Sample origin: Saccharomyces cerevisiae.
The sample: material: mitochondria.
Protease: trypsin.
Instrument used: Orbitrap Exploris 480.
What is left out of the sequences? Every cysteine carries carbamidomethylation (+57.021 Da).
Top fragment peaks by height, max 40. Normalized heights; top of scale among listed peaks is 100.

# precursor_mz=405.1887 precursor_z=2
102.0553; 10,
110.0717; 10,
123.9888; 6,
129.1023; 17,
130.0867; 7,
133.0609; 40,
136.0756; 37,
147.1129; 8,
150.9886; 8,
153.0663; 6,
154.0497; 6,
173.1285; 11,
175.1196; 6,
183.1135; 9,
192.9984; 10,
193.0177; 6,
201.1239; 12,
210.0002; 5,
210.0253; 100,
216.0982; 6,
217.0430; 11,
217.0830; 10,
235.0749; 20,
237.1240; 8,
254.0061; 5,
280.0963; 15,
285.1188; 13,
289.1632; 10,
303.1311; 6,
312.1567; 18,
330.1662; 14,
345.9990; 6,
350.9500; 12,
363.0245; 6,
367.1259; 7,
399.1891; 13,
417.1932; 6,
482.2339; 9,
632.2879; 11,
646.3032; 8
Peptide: ISELSM(+15.99)N
Certainty: very high, 98%
Chemical formula: C32H56N8O14S
Precursor mass error: -1.0 ppm
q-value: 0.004
Organism: Saccharomyces cerevisiae
Order not fixed by the main ion series: I1-S2
Assignments:
- imm. E, 102.06
- y1+, 133.06
- a2+, 173.13
- b2-H2O+, 183.11
- b2+, 201.12
- y2-CH4SO+, 216.10
- y2+, 280.10
- y3-CH4SO+, 303.13
- b3-H2O+, 312.16
- b3+, 330.17
- y3+, 367.13
- y6-CH4SO+, 632.29